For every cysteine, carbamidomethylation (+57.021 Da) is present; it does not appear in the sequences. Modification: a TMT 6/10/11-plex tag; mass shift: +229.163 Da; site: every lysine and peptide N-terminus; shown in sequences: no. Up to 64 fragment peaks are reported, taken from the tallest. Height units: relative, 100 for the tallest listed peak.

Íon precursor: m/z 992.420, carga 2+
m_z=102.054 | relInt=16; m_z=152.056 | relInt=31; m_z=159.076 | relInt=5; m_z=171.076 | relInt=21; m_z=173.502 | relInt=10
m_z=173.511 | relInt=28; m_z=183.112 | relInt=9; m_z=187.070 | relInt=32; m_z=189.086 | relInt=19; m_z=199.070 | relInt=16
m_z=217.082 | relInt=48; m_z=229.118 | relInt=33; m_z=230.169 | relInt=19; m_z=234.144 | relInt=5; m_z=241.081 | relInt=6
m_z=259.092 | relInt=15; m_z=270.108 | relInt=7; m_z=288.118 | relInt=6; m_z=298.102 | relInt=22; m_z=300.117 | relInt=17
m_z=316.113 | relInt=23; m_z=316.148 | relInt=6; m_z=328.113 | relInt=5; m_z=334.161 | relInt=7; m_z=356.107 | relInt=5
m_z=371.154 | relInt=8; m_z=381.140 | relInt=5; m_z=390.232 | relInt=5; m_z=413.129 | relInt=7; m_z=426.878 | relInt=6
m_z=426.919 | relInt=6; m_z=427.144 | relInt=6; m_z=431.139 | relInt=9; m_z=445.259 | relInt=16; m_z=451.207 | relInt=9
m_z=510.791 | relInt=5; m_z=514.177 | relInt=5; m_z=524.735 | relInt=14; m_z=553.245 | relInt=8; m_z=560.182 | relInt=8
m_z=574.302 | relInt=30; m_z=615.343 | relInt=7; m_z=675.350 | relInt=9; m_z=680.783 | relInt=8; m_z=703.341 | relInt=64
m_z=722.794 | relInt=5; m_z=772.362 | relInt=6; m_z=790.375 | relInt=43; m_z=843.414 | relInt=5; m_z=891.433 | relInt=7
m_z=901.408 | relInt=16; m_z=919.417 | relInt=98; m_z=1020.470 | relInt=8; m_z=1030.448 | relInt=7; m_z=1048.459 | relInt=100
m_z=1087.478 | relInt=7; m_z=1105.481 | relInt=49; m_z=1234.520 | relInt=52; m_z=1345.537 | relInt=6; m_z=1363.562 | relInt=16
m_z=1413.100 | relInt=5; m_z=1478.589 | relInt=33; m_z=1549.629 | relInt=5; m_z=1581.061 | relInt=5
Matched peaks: 334.161: y3, 445.259: b2, 574.302: b3, 703.341: b4, 790.375: b5, 919.417: b6, 1048.459: b7, 1105.481: b8, 1234.520: b9, 1363.562: b10, 1478.589: b11, 1549.629: b12, 229.118: y2-18, 316.148: y3-18, 772.362: b5-18, 901.408: b6-18, 1030.448: b7-18, 1087.478: b8-18, 675.350: a4, 1020.470: a7, 159.076: internal EG-28, 171.076: internal TS-18, 187.070: internal EG, 189.086: internal TS, 199.070: internal ES-18, 217.082: internal ES, 241.081: internal EE-18, 259.092: internal EE, 270.108: internal DAT-18, 288.118: internal DAT, 298.102: internal EEG-18, 316.113: internal EEG, 431.139: internal GEED, 102.054: immonium E, 230.169: whole tag
Possible sequences:
1. SQEESEEGEEDATSEV 0.99
Calculated monoisotopic mass: 1982.8279 Da; Intensity explained: 77%; Bond coverage: 12 of 15; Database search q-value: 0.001; From protein: Secretogranin-1 (CHGB, P05060); Location: 259-274; Observed mass: 1982.825 Da; Order taken from the database: S1-Q2, S14-V16

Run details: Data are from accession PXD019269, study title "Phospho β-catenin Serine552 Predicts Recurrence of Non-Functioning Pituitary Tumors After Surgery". Species sampled: Homo sapiens. Conditions of this sample: material: pituitary tumour tissue; clinical group: non-functioning pituitary tumour; extract: TiO2 phosphopeptide enrichment; tmt channels: non-invasive/non-recurrent (126), invasive (127, 129), recurrent (130); fraction: bRPLC fraction 4. The digesting enzyme was trypsin. Spectra were acquired by HCD fragmentation; the instrument was LTQ Orbitrap.